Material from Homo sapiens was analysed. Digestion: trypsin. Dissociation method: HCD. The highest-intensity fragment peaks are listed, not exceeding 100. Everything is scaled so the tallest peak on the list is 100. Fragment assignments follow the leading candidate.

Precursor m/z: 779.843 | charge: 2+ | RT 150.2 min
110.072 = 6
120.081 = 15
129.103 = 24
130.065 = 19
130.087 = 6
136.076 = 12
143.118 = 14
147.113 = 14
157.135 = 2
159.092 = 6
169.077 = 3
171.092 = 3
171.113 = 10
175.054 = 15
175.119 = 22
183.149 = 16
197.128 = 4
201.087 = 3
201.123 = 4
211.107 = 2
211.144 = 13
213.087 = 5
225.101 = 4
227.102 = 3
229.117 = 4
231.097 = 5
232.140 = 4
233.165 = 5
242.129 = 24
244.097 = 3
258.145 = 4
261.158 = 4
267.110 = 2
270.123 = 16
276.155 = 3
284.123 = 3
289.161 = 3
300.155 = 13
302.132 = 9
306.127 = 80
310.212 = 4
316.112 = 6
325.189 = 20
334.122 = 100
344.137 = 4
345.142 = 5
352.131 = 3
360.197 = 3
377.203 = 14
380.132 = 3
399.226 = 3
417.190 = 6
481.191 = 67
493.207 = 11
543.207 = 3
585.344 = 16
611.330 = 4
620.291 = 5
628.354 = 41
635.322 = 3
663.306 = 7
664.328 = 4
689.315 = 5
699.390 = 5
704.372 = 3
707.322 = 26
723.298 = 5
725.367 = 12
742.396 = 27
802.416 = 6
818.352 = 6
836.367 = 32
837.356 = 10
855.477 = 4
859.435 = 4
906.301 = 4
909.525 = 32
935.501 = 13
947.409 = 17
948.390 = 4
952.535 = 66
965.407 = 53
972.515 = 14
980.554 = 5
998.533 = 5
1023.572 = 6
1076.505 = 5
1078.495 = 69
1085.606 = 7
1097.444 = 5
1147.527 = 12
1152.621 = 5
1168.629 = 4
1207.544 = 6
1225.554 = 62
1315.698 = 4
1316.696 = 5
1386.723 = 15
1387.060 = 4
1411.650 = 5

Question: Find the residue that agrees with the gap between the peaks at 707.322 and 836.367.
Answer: The distance between the peaks is 129.045, which fits the residue mass of glutamate (E), 129.043.

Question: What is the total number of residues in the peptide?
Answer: Residues: 12.

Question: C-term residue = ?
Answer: K (lysine).

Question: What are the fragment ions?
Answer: 147.113 (y1) | 276.155 (y2) | 377.203 (y3) | 620.291 (y5) | 707.322 (y6) | 836.367 (y7) | 965.407 (y8) | 1078.495 (y9) | 1225.554 (y10) | 1411.650 (y11) | 334.122 (b2) | 481.191 (b3) | 129.103 (y1-H2O) | 130.087 (y1-NH3) | 258.145 (y2-H2O) | 689.315 (y6-H2O) | 818.352 (y7-H2O) | 947.409 (y8-H2O) | 948.390 (y8-NH3) | 1207.544 (y10-H2O) | 270.123 (b2-CH4SO) | 316.112 (b2-H2O) | 417.190 (b3-CH4SO) | 306.127 (a2) | 213.087 (internal ET-H2O) | 231.097 (internal ET) | 233.165 (internal FL-CO) | 261.158 (internal FL) | 345.142 (internal NET) | 120.081 (immonium F) | 159.092 (immonium W)

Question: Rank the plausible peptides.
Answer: {"M(+15.99)WFLEESNETEK": 0.99}